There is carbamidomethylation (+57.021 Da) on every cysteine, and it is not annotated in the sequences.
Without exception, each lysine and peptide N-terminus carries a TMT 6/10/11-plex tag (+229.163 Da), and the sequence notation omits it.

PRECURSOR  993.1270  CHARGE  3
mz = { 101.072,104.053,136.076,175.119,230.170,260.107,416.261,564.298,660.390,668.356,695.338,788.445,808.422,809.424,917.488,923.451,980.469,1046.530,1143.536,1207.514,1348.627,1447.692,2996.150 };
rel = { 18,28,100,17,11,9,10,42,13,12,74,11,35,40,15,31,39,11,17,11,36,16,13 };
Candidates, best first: {"YGNMLN(+0.98)GYQMQVGNMEEQLMQLR": "99%"}
Elemental formula: C123[13C]4H202N33[15N]O40S4
Theoretical neutral mass: 2976.3805 Da
Intensity explained: 88%
Backbone bonds with an ion: 14 of 22
Order not shown by the fragments: Y1-N3, Q9-Q11, G13-M15, L19-M20, Q21-L22
Assignments: 101.07 immonium Q, 104.05 immonium M, 136.08 immonium Y, 175.12 y1, 230.17 tag ion, 260.11 internal QM, 416.26 y3, 564.30 b3, 660.39 y5, 695.34 b4, 788.45 y6, 808.42 b5, 917.49 y7, 923.45 b6, 980.47 b7, 1046.53 y8, 1143.54 b8, 1348.63 y11, 1447.69 y12

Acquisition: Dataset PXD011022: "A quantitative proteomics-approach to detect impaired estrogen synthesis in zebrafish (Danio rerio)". Species of origin: Danio rerio. Sample conditions: material: liver; time: 21 days exposure. Protein digestion was performed with trypsin. Data acquired on Q Exactive.